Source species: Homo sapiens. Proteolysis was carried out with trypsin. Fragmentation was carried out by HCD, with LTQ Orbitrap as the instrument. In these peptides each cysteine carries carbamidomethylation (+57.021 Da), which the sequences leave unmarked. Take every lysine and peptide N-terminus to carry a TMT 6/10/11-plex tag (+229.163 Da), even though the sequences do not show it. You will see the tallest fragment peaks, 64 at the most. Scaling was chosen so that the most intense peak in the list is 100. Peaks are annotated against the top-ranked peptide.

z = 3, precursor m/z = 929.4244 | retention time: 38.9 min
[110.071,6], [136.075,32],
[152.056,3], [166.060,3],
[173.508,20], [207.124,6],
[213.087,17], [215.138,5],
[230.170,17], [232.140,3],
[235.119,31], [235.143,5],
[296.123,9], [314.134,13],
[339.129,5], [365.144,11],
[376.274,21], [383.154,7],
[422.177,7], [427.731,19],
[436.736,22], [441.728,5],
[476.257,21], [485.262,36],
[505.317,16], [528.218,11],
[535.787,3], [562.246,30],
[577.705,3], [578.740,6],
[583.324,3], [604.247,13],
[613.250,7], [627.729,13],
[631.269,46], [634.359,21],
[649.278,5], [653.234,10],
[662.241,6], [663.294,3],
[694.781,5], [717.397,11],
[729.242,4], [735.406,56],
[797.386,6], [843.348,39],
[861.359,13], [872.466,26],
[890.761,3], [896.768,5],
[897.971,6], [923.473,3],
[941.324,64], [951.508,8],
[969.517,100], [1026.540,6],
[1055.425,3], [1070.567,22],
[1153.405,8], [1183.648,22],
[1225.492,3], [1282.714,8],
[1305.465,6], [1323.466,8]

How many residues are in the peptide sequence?
Peptide length = 20 residues.

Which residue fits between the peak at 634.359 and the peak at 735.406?
Gap: 101.047 | Match: threonine (T) | Residue mass: 101.048

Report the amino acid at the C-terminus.
Lysine [K].

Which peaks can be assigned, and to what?
110.071 → imm(H)
136.075 → imm(Y)
207.124 → internal PH-CO
213.087 → internal PD
215.138 → internal LT
230.170 → whole tag
235.119 → internal PH
296.123 → internal PDT-H2O
314.134 → internal PDT
376.274 → y1+
427.731 → y5-H2O++
436.736 → y5++
476.257 → y6-H2O++
485.262 → y6++
505.317 → y2+
535.787 → y7++
562.246 → b3+
583.324 → y8-H2O++
631.269 → b4-H3PO4+
634.359 → y3+
663.294 → internal PDTSYV
717.397 → y4-H2O+
729.242 → b4+
735.406 → y4+
843.348 → b6-H3PO4+
872.466 → y5+
896.768 → precursor-H3PO4+++
923.473 → y14++
941.324 → b6+
951.508 → y6-H2O+
969.517 → y6+
1055.425 → b8-H3PO4+
1070.567 → y7+
1153.405 → b8+
1183.648 → y8+
1282.714 → y9+
1323.466 → b10-H2O+

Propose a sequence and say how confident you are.
GCDS(+79.97)PDPDTSYVLTPHTEEK
Match confidence: 99%